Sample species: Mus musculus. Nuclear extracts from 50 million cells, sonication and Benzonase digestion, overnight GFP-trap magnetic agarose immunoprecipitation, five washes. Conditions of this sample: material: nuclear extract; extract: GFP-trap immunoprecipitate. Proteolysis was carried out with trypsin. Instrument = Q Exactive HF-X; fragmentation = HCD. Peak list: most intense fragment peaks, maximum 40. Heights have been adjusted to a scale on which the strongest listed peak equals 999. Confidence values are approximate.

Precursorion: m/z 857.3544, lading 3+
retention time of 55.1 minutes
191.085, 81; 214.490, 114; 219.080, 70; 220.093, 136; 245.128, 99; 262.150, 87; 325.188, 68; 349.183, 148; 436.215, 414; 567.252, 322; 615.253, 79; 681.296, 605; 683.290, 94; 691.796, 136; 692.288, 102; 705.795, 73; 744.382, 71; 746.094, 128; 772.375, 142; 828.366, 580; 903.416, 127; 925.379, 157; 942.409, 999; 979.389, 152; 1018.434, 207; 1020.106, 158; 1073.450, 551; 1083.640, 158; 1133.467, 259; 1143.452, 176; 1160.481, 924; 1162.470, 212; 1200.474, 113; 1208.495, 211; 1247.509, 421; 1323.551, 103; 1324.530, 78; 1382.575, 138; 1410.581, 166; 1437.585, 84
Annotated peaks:
262.150,y2 +SR
349.183,y3 +S
436.215,y4 +S
567.252,y5 +M
681.296,y6 +N
828.366,y7 +F
942.409,y8 +N
1073.450,y9 +M
1160.481,y10 +S
1323.551,y11 +Y
1437.585,y13 +GG
1208.495,y22 2+
772.375,b8
903.416,b9 +M
1018.434,b10 +D
1133.467,b11 +D
1247.509,b13 +GG
1410.581,b14 +Y
705.795,b14 2+
245.128,y2-NH3
925.379,y8-NH3
1143.452,y10-NH3
615.253,b13-H2O 2+
744.382,a8
1382.575,a14
191.085,internal SM-CO
219.080,internal SM
Candidate peptides:
1) GPPSRGGYMDDGGYSMNFNMSSSR [99%]
Precursor mass error: -0.3 ppm; Matched intensity: 82%; Backbone bonds with an ion: 15 of 23